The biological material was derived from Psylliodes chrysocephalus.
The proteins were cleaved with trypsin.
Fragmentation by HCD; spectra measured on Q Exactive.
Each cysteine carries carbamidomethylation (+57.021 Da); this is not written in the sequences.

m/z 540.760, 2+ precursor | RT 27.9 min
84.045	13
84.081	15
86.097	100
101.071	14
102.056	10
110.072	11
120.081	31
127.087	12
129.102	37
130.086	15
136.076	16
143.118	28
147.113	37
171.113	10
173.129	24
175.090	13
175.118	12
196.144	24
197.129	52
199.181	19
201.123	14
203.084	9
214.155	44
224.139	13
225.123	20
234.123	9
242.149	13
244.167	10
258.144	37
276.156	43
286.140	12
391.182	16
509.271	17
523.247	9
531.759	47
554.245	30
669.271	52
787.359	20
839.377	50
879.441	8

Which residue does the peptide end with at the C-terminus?
Lysine (K)

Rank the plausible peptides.
1. QLGLDYDEK 90%

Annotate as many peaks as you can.
147.113 is y1; 276.156 is y2; 391.182 is y3; 554.245 is y4; 669.271 is y5; 839.377 is y7; 242.149 is b2; 129.102 is y1-H2O; 130.086 is y1-NH3; 258.144 is y2-H2O; 224.139 is b2-H2O; 225.123 is b2-NH3; 509.271 is b5-H2O; 787.359 is b7-H2O; 101.071 is a1; 214.155 is a2; 531.759 is precursor-H2O²⁺; 143.118 is LG-CO internal; 171.113 is LG internal; 286.140 is GLD internal; 84.045 is imm(E-H2O); 84.081 is imm(K-NH3); 86.097 is imm(L/I); 102.056 is imm(E); 136.076 is imm(Y)